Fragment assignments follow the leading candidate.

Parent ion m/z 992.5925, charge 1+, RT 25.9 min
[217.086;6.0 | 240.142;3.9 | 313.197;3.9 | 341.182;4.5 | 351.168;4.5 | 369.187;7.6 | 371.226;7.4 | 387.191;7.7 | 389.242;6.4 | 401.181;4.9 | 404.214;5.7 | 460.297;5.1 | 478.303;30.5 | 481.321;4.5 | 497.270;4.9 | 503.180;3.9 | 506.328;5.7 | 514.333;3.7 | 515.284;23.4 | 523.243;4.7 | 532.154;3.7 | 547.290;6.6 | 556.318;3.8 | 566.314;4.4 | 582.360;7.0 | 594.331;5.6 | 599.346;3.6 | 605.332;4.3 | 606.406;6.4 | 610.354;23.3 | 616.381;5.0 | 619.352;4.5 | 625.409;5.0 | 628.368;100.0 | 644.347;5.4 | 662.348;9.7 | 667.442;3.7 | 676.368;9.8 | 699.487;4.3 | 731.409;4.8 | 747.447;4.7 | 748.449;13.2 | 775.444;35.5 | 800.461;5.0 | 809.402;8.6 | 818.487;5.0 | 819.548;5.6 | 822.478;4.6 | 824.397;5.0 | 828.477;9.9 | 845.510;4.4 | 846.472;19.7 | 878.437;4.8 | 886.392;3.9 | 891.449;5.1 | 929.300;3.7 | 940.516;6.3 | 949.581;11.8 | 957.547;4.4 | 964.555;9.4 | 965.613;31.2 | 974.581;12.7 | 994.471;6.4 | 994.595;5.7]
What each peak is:
217.086: SE internal
369.187: b_4-H2O
371.226: EKI internal
387.191: b_4
460.297: y_4-H2O
478.303: y_4
497.270: b_5-H2O
515.284: b_5
606.406: y_5
610.354: b_6-H2O
628.368: b_6
747.447: a_7
775.444: b_7
818.487: a_8
822.478: y_7
828.477: b_8-H2O
846.472: b_8
974.581: prec-H2O
Top candidate: GLSEKIFAK
Match probability: 99%
Could also be: -
Formula: C46H77N11O13 | Theoretical neutral mass: 991.5702 Da | Matched intensity: 53% | Bonds covered: 6 of 8 | From protein: Nucleolar GTP-binding protein 2 (GNL2, Q13823) | Protein positions: 627-635 | Organism: Homo sapiens

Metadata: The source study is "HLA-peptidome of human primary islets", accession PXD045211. This sample is of Homo sapiens origin. Which protease was used? None; the peptides were measured undigested. MS/MS acquired on timsTOF SCP.